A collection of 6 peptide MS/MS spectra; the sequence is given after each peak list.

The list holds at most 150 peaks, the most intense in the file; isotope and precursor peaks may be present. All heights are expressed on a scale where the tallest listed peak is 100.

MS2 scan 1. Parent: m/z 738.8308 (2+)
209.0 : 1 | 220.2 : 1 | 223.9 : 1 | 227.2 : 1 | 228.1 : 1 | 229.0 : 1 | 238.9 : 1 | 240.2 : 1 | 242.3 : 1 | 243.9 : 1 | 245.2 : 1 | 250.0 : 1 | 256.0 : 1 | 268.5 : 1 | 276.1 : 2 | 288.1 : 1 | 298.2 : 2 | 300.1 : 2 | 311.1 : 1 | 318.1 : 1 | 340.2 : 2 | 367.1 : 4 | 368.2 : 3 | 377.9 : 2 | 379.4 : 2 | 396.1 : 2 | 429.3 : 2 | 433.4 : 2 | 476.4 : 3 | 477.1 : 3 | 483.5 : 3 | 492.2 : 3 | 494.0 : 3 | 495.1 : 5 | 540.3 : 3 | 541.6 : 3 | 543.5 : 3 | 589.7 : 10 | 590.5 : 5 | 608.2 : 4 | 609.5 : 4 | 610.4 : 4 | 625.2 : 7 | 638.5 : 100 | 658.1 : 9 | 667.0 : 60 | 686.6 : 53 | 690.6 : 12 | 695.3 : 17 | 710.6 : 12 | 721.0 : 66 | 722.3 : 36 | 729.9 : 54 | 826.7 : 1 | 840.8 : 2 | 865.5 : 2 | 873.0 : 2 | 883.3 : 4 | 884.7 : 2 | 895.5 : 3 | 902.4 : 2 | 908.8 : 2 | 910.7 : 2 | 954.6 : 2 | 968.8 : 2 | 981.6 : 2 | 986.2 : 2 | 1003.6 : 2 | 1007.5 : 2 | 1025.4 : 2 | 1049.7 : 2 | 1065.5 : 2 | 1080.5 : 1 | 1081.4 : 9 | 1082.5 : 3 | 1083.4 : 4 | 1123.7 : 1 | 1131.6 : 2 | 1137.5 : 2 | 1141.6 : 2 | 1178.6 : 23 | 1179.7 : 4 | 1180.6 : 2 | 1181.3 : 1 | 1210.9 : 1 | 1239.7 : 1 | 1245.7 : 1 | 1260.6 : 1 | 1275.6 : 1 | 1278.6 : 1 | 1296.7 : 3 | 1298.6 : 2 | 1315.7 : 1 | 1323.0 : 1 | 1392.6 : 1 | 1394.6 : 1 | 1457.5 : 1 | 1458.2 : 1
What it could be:
* GSGPPPTEEEEGER[+6.0201]: 0.99
Modifications: a heavy SILAC label on R14
Intensity explained: 52%
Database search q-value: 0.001
Order not shown by the fragments: P6-T7, G12-E13
Peaks accounted for: 367.1 = y3; 396.1 = b5; 589.7 = y10^2+; 608.2 = y5-NH3; 625.2 = y5; 638.5 = y11^2+; 658.1 = y12-H2O^2+; 667.0 = y12^2+; 695.3 = a8; 710.6 = y13^2+; 729.9 = precursor-H2O^2+; 883.3 = y7; 1081.4 = y9; 1178.6 = y10; 1179.7 = y10 isotope; 1296.7 = b13

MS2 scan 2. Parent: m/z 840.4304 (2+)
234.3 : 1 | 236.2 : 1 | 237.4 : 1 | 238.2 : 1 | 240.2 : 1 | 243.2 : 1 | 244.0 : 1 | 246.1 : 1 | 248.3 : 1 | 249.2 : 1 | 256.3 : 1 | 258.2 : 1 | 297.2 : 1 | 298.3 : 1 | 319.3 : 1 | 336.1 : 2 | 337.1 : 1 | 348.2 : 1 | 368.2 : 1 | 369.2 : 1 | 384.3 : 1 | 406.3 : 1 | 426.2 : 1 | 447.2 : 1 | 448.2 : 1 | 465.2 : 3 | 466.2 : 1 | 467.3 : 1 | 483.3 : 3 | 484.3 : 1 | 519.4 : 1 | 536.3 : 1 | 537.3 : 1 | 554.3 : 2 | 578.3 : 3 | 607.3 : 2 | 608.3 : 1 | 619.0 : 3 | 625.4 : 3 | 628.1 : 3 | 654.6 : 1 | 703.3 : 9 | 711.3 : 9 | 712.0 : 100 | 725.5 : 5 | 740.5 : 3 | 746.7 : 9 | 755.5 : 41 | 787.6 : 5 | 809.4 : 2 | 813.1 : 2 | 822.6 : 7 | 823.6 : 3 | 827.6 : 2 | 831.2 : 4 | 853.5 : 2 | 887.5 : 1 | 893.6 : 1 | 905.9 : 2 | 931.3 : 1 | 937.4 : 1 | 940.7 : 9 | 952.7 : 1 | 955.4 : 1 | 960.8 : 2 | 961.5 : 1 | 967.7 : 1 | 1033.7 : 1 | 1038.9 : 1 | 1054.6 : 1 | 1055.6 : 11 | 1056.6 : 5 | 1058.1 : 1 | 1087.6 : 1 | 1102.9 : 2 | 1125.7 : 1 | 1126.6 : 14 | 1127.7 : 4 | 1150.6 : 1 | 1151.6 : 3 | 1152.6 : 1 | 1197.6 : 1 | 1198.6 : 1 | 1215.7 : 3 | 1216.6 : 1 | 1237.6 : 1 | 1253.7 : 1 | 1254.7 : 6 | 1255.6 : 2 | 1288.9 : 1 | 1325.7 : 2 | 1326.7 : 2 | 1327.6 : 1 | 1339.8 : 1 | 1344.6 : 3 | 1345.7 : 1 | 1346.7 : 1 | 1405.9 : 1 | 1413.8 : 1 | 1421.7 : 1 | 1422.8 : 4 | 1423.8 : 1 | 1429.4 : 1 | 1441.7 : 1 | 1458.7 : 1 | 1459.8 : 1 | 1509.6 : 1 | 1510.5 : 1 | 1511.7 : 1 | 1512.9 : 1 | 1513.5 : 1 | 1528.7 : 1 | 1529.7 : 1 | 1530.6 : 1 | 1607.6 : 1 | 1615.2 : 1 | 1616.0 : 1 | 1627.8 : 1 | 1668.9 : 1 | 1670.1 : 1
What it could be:
* GLSPAQADSQFLENAK[+4.0251]: 0.99
Modifications: a SILAC label on K16
Intensity explained: 72%
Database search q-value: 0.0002
Order not shown by the fragments: G1-L2, P4-A5, N14-K16
Peaks accounted for: 336.1 = y3; 465.2 = y4; 466.2 = y4 isotope; 578.3 = y5; 619.0 = y11-H2O^2+; 625.4 = b7; 628.1 = y11^2+; 703.3 = y13-H2O^2+ or y13-NH3^2+; 712.0 = y13^2+; 725.5 = y6; 740.5 = b8; 746.7 = y14-H2O^2+; 755.5 = y14^2+; 827.6 = b9; 940.7 = y8; 1055.6 = y9; 1056.6 = y9 isotope; 1126.6 = y10; 1127.7 = y10 isotope; 1215.7 = b12; 1216.6 = b12 isotope; 1254.7 = y11; 1255.6 = y11 isotope; 1344.6 = b13; 1345.7 = b13 isotope; 1422.8 = y13; 1423.8 = y13 isotope

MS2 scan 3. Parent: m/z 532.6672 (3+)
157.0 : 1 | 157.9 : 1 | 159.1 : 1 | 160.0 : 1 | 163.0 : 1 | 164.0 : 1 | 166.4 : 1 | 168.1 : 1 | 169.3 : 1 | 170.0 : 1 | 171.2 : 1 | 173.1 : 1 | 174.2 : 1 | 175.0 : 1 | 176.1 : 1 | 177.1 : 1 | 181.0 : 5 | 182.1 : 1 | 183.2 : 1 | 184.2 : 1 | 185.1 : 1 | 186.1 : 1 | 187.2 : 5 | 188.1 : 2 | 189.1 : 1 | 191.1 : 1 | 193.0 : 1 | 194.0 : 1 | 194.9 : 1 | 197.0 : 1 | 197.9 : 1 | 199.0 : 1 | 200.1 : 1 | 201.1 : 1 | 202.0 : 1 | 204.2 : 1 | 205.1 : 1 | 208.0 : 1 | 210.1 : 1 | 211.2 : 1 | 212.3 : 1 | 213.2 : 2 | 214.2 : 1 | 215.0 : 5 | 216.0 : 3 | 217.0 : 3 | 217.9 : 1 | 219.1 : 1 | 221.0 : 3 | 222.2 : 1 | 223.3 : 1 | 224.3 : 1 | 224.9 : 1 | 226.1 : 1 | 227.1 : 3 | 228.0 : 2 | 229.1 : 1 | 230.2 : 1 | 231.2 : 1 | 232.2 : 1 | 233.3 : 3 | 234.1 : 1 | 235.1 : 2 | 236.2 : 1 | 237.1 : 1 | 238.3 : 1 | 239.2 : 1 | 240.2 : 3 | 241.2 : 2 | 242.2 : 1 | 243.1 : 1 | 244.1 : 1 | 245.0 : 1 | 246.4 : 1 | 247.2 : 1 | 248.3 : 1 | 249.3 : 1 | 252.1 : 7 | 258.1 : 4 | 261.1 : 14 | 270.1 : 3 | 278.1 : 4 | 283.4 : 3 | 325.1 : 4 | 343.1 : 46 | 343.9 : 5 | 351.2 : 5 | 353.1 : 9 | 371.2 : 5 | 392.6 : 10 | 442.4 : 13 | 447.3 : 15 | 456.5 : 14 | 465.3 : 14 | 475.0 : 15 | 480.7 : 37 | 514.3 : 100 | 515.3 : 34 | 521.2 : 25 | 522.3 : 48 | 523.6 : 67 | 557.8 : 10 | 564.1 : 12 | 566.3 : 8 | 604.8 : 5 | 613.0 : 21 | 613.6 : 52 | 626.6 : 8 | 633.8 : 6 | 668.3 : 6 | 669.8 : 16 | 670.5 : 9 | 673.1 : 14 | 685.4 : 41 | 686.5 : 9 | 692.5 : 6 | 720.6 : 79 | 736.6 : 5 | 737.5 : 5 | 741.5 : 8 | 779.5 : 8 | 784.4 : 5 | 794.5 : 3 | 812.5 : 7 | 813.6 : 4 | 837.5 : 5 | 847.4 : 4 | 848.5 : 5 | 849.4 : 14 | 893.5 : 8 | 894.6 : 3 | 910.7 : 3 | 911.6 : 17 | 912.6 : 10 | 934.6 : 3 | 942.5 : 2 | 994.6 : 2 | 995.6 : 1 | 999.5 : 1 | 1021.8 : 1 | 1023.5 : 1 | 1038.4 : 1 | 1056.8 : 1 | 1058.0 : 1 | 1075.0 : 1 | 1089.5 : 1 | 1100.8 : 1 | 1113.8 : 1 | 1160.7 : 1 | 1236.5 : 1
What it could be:
* GVTIVK[+4.0251]PIVYGNVAR[+6.0201]: 0.99
Modifications: a SILAC label on K6 and a heavy SILAC label on R15
Intensity explained: 53%
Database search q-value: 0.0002
Order not shown by the fragments: G1-V2, P7-I8, A14-R15
Peaks accounted for: 233.3 = y4^2+; 240.2 = b3-H2O; 252.1 = y2; 258.1 = b3; 343.1 = y6^2+ or a4; 351.2 = y3; 353.1 = b4-H2O; 371.2 = b4; 392.6 = y7^2+; 442.4 = a5; 456.5 = b9^2+; 465.3 = y4; 475.0 = y13-H2O^3+ or y13-NH3^3+; 480.7 = y13^3+; 522.3 = y5; 557.8 = b11-NH3^2+ or b11-H2O^2+; 564.1 = y10^2+; 566.3 = b11^2+; 613.6 = y11^2+; 668.3 = y6-NH3; 669.8 = y12^2+; 673.1 = b13^2+; 685.4 = y6; 686.5 = y6 isotope; 720.6 = y13^2+; 784.4 = y7; 794.5 = b8-H2O; 812.5 = b8; 813.6 = b8 isotope; 911.6 = b9; 912.6 = b9 isotope; 994.6 = y9; 995.6 = y9 isotope

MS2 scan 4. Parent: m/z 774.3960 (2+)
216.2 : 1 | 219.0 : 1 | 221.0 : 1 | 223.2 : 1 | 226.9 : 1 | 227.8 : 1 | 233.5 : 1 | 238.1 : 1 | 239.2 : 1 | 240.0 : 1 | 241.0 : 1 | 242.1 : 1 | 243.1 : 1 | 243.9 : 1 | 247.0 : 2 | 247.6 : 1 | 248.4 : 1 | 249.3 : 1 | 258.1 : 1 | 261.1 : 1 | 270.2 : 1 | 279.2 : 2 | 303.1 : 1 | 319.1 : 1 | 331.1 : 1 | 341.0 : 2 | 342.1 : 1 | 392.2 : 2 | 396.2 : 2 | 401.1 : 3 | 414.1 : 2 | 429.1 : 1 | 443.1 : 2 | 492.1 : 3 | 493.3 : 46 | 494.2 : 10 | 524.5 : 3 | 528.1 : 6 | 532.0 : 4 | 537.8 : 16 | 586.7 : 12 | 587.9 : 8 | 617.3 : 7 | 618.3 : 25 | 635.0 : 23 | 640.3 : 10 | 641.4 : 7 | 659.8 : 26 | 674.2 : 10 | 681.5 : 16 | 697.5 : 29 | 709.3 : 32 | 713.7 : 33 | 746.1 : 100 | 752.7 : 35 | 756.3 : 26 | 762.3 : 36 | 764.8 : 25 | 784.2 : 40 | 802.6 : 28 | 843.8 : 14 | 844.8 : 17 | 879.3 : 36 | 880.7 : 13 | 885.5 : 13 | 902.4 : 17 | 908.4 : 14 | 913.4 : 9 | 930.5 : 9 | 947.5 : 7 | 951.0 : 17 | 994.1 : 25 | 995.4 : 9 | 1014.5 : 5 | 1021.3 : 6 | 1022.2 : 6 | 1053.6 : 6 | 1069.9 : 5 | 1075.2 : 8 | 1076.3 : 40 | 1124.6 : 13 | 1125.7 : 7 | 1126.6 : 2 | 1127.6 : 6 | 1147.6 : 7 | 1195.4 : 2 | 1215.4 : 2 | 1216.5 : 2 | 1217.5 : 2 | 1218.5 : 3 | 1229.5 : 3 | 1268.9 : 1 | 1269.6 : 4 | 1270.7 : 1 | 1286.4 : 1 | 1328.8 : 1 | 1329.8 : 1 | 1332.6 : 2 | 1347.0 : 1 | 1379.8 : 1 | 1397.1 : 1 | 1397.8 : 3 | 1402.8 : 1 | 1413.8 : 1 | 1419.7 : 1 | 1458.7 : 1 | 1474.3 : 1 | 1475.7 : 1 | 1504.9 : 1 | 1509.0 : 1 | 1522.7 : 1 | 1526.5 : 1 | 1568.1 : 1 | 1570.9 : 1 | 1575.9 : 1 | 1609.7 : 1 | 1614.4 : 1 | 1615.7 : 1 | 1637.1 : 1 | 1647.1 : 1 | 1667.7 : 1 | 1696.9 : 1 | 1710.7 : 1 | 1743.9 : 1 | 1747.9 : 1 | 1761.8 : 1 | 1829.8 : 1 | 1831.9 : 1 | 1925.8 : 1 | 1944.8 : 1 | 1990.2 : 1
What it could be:
* NTNAAEESLPEIQK[+4.0251]: 0.85
Modifications: a SILAC label on K14
Intensity explained: 13%
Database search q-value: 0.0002
Order not shown by the fragments: N1-T2, E7-L9, P10-I12
Peaks accounted for: 401.1 = b4; 618.3 = y5; 902.4 = a9; 913.4 = b9-NH3; 930.5 = b9; 947.5 = y8; 1076.3 = y9; 1147.6 = y10; 1218.5 = y11; 1269.6 = b12; 1270.7 = b12 isotope; 1332.6 = y12; 1397.8 = b13

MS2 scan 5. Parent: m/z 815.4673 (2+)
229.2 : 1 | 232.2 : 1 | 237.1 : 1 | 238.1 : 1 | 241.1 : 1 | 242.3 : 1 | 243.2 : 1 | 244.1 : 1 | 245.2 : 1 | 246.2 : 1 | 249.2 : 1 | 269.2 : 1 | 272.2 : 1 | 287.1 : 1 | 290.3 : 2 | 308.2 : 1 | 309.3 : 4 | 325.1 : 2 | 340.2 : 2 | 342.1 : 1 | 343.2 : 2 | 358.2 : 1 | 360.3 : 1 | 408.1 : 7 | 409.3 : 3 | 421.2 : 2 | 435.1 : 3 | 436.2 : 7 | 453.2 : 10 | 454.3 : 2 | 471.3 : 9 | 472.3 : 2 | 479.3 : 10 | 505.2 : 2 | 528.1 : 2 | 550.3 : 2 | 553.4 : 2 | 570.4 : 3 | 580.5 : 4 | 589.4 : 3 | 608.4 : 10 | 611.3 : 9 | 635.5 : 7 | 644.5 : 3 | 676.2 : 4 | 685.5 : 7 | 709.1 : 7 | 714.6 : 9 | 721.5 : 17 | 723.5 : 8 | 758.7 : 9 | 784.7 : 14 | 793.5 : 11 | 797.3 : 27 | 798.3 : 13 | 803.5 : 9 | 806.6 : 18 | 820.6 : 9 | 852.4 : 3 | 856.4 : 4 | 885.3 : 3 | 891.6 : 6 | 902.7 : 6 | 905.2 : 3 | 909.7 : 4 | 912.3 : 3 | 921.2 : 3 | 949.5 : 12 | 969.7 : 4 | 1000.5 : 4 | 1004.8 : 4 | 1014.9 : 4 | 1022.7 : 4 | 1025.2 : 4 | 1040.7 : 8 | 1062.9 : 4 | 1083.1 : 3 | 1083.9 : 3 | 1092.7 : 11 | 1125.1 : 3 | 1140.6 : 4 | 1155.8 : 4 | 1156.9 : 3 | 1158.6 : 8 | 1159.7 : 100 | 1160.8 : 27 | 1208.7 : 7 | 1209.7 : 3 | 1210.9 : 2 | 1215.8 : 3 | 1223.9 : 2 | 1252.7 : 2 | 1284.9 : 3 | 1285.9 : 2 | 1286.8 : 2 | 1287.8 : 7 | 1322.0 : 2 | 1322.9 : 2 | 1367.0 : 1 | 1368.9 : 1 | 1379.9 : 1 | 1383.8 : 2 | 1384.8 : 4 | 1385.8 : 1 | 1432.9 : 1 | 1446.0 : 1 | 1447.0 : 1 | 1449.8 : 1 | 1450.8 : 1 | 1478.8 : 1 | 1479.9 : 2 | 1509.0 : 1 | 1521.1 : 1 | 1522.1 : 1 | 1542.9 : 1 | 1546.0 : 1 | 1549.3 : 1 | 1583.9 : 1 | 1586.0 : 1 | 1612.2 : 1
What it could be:
* LAGTQPLEVLEAVQR[+6.0201]: 0.99
Modifications: a heavy SILAC label on R15
Intensity explained: 50%
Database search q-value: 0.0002
Order not shown by the fragments: L1-A2, G3-T4, P6-L7, A12-V13, Q14-R15
Peaks accounted for: 309.3 = y2; 325.1 = b4-H2O; 453.2 = b5-H2O; 471.3 = b5; 472.3 = b5 isotope; 479.3 = y4; 550.3 = b6-H2O; 580.5 = y10^2+; 608.4 = y5; 644.5 = y11^2+; 714.6 = y13-H2O^2+; 721.5 = y6; 723.5 = y13^2+; 793.5 = b8-NH3; 803.5 = y7-NH3; 806.6 = precursor-H2O^2+; 820.6 = y7; 891.6 = b9-H2O; 909.7 = b9; 949.5 = y8; 1022.7 = b10; 1159.7 = y10; 1160.8 = y10 isotope; 1287.8 = y11

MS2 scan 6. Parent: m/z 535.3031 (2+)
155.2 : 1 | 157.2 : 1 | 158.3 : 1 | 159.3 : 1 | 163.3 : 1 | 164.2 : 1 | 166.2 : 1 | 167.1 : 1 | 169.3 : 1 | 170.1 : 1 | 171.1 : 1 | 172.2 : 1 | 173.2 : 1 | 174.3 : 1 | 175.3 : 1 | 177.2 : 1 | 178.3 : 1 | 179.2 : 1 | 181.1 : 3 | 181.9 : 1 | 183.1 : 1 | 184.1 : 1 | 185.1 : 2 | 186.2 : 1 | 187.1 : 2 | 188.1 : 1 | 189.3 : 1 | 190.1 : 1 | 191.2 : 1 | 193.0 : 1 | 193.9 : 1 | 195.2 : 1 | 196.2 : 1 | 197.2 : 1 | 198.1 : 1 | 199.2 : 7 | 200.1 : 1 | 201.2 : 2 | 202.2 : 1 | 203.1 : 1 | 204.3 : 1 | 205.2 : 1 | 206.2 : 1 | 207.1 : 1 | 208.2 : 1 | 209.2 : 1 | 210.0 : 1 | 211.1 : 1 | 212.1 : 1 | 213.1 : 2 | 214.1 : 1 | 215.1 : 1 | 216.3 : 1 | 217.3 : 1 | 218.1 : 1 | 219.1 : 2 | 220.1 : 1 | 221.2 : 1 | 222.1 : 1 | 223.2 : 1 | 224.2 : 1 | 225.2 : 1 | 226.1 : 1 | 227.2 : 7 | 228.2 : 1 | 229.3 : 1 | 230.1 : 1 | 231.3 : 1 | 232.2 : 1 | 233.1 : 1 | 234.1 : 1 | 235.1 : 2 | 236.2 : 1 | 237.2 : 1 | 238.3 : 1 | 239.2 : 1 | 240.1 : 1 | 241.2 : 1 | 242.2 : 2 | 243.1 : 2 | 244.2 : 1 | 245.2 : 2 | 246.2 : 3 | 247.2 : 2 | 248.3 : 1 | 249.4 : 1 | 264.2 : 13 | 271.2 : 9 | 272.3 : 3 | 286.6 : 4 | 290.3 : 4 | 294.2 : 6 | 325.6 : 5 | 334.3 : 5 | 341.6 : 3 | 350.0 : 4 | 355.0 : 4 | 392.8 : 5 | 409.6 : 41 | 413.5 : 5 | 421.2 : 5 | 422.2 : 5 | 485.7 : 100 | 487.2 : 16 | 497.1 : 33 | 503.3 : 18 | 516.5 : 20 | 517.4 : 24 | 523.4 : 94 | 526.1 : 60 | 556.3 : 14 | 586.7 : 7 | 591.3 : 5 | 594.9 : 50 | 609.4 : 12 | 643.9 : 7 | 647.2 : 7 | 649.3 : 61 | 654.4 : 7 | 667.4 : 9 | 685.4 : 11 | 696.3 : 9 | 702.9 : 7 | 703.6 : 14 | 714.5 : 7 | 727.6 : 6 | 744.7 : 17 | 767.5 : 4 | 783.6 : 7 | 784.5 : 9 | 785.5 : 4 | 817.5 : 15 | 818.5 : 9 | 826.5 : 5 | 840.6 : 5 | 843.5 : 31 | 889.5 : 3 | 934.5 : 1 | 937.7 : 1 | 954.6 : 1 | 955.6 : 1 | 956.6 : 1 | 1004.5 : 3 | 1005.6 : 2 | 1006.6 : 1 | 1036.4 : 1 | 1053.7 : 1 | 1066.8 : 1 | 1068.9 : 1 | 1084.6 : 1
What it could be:
* LIEQYELR[+6.0201]: 0.85
Modifications: a heavy SILAC label on R8
Intensity explained: 16%
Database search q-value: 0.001
Order not shown by the fragments: Q4-Y5
Peaks accounted for: 181.1 = y1; 199.2 = a2; 227.2 = b2; 294.2 = y2; 526.1 = precursor-H2O^2+; 647.2 = b5; 696.3 = y5-H2O; 714.5 = y5; 826.5 = y6-NH3; 843.5 = y6; 889.5 = b7

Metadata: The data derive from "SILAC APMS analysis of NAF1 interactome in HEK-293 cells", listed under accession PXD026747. The specimen is from Homo sapiens. SILAC (light/medium/heavy) GFP-Trap IP, SDS-PAGE, ten gel slices, in-gel trypsin digestion, nanoLC on LTQ Orbitrap Elite, CID in ion trap. Protein digestion was performed with trypsin. Instrument = LTQ Orbitrap Elite. Fragment m/z values are accurate only to about 0.5.